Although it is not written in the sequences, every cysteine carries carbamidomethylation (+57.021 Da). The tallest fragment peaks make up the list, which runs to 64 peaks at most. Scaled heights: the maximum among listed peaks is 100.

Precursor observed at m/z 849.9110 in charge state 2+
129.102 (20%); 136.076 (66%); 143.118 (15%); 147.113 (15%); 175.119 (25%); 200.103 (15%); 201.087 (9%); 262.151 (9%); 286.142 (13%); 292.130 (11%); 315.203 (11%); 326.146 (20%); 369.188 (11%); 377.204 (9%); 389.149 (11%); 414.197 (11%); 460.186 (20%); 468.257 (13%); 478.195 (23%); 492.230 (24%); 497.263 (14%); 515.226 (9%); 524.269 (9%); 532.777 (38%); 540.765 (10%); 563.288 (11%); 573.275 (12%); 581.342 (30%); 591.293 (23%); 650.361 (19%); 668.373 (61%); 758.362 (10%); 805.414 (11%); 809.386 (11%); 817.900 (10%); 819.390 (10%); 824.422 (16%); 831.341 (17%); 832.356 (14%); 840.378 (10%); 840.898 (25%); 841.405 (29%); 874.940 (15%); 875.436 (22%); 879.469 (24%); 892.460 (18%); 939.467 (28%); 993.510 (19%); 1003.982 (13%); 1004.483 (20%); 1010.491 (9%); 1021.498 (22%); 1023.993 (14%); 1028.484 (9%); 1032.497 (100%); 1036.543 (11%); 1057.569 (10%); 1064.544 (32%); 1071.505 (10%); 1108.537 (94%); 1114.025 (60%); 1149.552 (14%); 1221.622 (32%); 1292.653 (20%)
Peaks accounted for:
y11+ 1221.62
prec-NH3++ 841.41
prec-H2O++ 840.90
y4+ 492.23
y5+ 591.29
b5+ 478.20
y8-NH3+ 875.44
y9+ 1021.50
y9-NH3+ 1004.48
b5-H2O+ 460.19
y12+ 1292.65
y1-H2O+ 129.10
y8+ 892.46
y1+ 147.11
b6-H2O+ 573.28
b4-H2O+ 389.15
b5-CH4SO+ 414.20
y3+ 377.20
Sequences that fit: {"TGTM[Oxidation]AISESTLVDTEK": "99%"}
Calculated mass: 1697.8029 Da
Cleavages seen: 8 of 15
Measured neutral mass: 1697.807 Da
Order not fixed by the main ion series: T1-M4, I6-S7, S9-L11, T14-E15

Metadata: The sample: organism: Synechococcus; treatment: cyanophage infection. Digestion: trypsin. Acquisition: HCD on Q Exactive.